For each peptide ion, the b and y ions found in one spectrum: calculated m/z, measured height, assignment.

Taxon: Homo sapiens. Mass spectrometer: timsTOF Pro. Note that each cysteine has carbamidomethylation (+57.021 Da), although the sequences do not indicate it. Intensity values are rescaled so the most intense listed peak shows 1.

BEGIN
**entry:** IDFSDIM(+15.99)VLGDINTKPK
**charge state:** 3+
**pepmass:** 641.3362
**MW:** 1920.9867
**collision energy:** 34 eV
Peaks
229.118/0.669 [b2]
244.166/0.522 [y2]
463.219/0.299 [b4]
578.246/0.344 [b5]
587.351/0.395 [y5]
691.330/0.656 [b6]
815.462/0.446 [y7]
838.365/0.516 [b7]
847.445/0.401 [y15^2+]
872.484/1.000 [y8]
904.959/0.605 [y16^2+]
937.434/0.248 [b8]
985.568/0.433 [y9]
1084.636/0.554 [y10]
END

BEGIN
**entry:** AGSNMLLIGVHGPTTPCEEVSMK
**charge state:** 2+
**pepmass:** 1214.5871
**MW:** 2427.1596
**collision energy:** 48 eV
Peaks
365.185/0.941 [y3]
687.349/0.831 [b7]
857.455/0.544 [b9]
956.523/0.941 [b10]
979.422/1.000 [y8]
1335.592/0.456 [y12]
END

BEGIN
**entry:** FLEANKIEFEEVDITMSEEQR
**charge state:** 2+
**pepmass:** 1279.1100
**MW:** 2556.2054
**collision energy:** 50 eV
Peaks
390.202/0.736 [b3]
575.282/0.600 [b5]
945.504/0.345 [b8]
993.467/0.636 [y8]
1092.572/0.746 [b9]
1108.494/0.545 [y9]
1207.562/0.100 [y10]
1465.647/0.282 [y12]
1564.753/1.000 [b13]
END

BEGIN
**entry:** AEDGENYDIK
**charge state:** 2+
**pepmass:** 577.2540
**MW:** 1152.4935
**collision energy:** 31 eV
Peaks
316.114/0.599 [b3]
375.224/1.000 [y3]
538.287/0.376 [y4]
652.330/0.381 [y5]
781.373/0.350 [y6]
838.394/0.477 [y7]
894.311/0.320 [b8]
953.421/0.817 [y8]
END